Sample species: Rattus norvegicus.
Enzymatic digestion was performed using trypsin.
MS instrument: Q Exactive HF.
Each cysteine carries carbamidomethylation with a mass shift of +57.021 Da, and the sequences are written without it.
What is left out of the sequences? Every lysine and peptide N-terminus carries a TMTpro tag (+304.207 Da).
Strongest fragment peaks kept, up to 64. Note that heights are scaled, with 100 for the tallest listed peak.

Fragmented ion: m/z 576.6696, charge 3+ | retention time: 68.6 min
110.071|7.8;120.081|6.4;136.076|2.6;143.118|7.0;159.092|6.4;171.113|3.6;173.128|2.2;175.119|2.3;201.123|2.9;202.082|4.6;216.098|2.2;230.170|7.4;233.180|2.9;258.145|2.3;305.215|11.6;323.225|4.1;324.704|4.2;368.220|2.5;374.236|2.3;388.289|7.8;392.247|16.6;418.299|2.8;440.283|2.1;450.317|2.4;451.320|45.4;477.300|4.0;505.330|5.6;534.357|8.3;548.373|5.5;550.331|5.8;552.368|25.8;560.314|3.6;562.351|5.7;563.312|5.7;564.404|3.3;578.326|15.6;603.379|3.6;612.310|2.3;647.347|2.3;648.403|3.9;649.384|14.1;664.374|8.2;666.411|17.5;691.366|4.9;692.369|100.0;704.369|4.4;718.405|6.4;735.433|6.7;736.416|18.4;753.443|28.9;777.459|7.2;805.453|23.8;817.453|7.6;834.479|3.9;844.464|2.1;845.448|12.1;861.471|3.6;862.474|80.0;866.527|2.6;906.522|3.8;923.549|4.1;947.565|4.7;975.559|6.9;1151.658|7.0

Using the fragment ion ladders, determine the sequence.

The neutral mass is 1726.987 Da for the 3+ precursor at m/z 576.6696.

y ions: C-terminus first, starting mass water plus a proton (19.018):
y1 451.320: +432.302 = K(+304.21)
y2 552.368: +101.048 = T
y3 666.411: +114.043 = N
y4 753.443: +87.032 = S
y5 866.527: +113.084 = L/I
y6 923.549: +57.022 = G
Delta mass, final y ion to intact peptide (MH+): 804.45 = residues left unassigned

b-ion ladder, read starting at the N-terminus, from a single proton (1.007):
b1 392.247: +391.240 = S with the terminal +304.21
b2 578.326: +186.079 = W
b3 692.369: +114.043 = N
b4 805.453: +113.084 = L/I
b5 862.474: +57.021 = G
b6 975.559: +113.085 = L/I

The sequence assigned to this spectrum is SWNLGLSNTK, and its computed mass is 1726.986 Da. The steps do not tell L from I, so the letters chosen there are not shown by the ladders.

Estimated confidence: 0.99
Annotation: 143.118: int LG-28; 159.092: immonium W; 171.113: int LG; 173.128: int LS-28; 201.123: int LS; 202.082: int SN; 216.098: int NT; 258.145: int GLS; 305.215: cleaved tag; 324.704: y3-18^2+; 368.220: y4-18^2+; 392.247: b1; 451.320: y1; 534.357: y2-18; 550.331: a2; 552.368: y2; 560.314: b2-18; 578.326: b2; 648.403: y3-18; 649.384: y3-17; 664.374: a3; 666.411: y3; 692.369: b3; 735.433: y4-18; 736.416: y4-17; 753.443: y4; 777.459: a4; 805.453: b4; 834.479: a5; 844.464: b5-18; 845.448: b5-17; 862.474: b5; 866.527: y5; 906.522: y6-17; 923.549: y6; 947.565: a6; 975.559: b6